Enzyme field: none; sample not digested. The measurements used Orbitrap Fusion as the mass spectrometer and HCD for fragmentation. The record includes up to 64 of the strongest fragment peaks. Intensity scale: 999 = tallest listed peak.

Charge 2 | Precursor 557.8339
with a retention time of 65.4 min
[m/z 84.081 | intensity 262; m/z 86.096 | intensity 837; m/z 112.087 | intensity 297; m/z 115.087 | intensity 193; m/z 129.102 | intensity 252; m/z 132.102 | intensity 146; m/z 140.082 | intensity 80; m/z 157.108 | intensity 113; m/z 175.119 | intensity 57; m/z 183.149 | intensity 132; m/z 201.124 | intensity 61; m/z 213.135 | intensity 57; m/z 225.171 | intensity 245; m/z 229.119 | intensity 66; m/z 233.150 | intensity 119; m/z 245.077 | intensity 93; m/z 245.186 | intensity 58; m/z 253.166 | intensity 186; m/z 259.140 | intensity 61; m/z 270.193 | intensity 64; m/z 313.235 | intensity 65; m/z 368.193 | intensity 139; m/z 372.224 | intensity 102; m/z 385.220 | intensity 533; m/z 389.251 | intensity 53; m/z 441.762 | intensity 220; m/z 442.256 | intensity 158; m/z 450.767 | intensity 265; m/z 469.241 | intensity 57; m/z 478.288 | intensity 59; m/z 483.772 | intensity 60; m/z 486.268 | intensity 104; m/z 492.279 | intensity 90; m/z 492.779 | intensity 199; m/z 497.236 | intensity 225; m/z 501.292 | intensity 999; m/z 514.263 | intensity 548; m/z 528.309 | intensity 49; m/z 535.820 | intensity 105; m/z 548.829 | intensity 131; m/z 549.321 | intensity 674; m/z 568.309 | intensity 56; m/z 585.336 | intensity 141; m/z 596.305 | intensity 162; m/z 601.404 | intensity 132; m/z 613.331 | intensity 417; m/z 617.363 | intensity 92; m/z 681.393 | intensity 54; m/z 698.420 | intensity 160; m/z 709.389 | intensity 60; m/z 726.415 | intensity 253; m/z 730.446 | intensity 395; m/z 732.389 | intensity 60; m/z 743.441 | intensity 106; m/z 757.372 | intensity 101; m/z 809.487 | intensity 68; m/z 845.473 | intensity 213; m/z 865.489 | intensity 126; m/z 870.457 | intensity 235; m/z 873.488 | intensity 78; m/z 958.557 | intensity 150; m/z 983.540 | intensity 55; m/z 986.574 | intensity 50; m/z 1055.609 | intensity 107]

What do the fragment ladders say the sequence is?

For precursor m/z 557.8339 and charge 2+: neutral mass 1113.653 Da.

y series read C-terminus first; origin at water plus a proton (19.018):
y1 132.102: +113.084 = L/I
y2 233.150: +101.048 = T
y3 389.251: +156.101 = R
y5 601.404: +212.153 = tentatively L/I + V, order unknown
y6 730.446: +129.042 = E
y7 845.473: +115.027 = D
y8 958.557: +113.084 = L/I
Subtracting the last y ion from MH+: 156.10 = R

b series, N-terminal end first, starting from the mass of a proton (1.007):
b2 270.193: +269.186 = tentatively L/I + R, order unknown
b3 385.220: +115.027 = D
b4 514.263: +129.043 = E
b5 613.331: +99.068 = V
b6 726.415: +113.084 = L/I
From the last b ion up to MH+ less water: 370.23 = an unassigned stretch

It matches RLDEVLRTL, which is 1113.651 Da by calculation. The mass differences alone cannot distinguish L from I.

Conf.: 99%
Identified fragments:
mz,ion
132.102,y1 +L
233.150,y2 +T
389.251,y3 +R
601.404,y5 +VL
730.446,y6 +E
845.473,y7 +D
958.557,y8 +L
270.193,b2 +RL
385.220,b3 +D
514.263,b4 +E
613.331,b5 +V
726.415,b6 +L
441.762,b7^2 +R
372.224,y3-NH3
253.166,b2-NH3
368.193,b3-NH3
497.236,b4-NH3
596.305,b5-NH3
709.389,b6-NH3
865.489,b7-NH3
483.772,b8-NH3^2
486.268,a4
585.336,a5
698.420,a6
548.829,parent-H2O^2
549.321,parent-NH3^2
201.124,internal-LD-CO
229.119,internal-LD
245.077,internal-DE
86.096,imm L/I
112.087,imm R-NH3